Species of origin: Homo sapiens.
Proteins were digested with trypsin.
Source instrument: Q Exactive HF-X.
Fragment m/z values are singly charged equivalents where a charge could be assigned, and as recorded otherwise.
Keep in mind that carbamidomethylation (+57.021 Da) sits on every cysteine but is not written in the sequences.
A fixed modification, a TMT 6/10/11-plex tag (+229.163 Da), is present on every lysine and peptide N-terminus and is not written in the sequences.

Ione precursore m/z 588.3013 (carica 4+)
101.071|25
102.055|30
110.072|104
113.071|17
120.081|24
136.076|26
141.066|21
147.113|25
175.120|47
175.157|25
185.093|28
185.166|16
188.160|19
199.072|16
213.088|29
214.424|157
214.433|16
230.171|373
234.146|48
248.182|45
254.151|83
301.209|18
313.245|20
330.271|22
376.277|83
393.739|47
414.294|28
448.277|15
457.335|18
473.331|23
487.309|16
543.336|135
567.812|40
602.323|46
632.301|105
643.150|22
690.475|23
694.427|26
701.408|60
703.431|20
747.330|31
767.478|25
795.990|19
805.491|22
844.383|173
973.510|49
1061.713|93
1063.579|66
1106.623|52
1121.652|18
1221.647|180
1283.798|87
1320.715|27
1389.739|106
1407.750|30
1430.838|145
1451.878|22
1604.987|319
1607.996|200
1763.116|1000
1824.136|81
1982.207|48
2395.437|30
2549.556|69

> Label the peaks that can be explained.
175.120 [y(1) +R]; 632.301 [y(6)]; 747.330 [y(7) +D]; 844.383 [y(8) +P]; 301.209 [b(1) +A]; 414.294 [b(2) +L]; 393.739 [b(5)^2+ +RTD]; 1063.579 [b(7) +YN]; 567.812 [b(8)^2+ +A]; 1221.647 [b(9) +S]; 1320.715 [b(10) +V]; 1407.750 [b(11) +S]; 602.323 [b(9)-H2O^2+]; 1389.739 [b(11)-H2O]; 102.055 [Imm-E]; 136.076 [Imm-Y]; 230.171 [intact tag]

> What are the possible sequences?
ALRTDYNASVSVPDSSGPER (0.99)

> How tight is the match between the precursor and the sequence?
The m/z should be 588.3014 in theory, so the error is -0.1 ppm.

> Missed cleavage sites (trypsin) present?
Total missed: 1 (after R3).

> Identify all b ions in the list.
b1, b2, b5, b7, b8, b9, b10 and b11.